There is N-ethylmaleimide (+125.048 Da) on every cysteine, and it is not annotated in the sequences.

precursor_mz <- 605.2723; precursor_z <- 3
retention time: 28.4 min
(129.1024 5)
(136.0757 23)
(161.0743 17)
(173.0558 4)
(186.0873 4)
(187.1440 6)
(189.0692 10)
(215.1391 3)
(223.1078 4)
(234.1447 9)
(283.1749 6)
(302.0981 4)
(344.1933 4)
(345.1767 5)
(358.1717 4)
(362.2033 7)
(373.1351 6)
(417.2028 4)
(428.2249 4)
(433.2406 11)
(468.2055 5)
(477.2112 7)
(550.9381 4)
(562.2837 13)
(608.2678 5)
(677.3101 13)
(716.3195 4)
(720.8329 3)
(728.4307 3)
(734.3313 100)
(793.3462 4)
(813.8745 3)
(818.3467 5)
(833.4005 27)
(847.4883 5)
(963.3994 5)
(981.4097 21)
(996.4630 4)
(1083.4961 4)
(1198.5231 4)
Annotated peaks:
- 234.1447: y2
- 362.2033: y3
- 433.2406: y4
- 562.2837: y5
- 677.3101: y6
- 734.3313: y7
- 833.4005: y8
- 417.2028: y8²⁺
- 996.4630: y9
- 1083.4961: y10
- 1198.5231: y11
- 720.8329: y12²⁺
- 189.0692: b2
- 818.3467: b7
- 981.4097: b8
- 129.1024: y1-H2O
- 344.1933: y3-H2O
- 345.1767: y3-NH3
- 716.3195: y7-H2O
- 963.3994: b8-H2O
- 161.0743: a2
- 173.0558: internal GD
- 186.0873: internal GQ
- 302.0981: internal GDE
- 358.1717: internal K(+114.04)D
- 373.1351: internal GDEA
- 428.2249: internal GQK(+114.04)
- 608.2678: internal K(+114.04)DSY
- 136.0757: immonium Y
Leading candidate: GMGQK(+114.04)DSYVGDEAQSK
Estimated confidence: 0.99
Runners-up: none found
Elemental formula: C73H116N22O30S
Error: +0.1 ppm
Explained intensity: 87%
Bond coverage: 12 of 15
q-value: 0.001
Peptide ends: one end was not made by the enzyme
Order taken from the database: G1-M2, G3-Q4, S15-K16

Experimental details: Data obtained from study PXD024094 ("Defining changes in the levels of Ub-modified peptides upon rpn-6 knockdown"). This sample is of Caenorhabditis elegans origin. Study of how proteasome loss changes ubiquitinated peptides in young adult Caenorhabditis elegans. Day-5 adult worms were fed control vector RNAi or rpn-6 RNAi, and diGly-modified peptides were enriched and quantified label-free. Proteins were subjected to digestion with trypsin. Instrument: Q Exactive HF; fragmentation: HCD.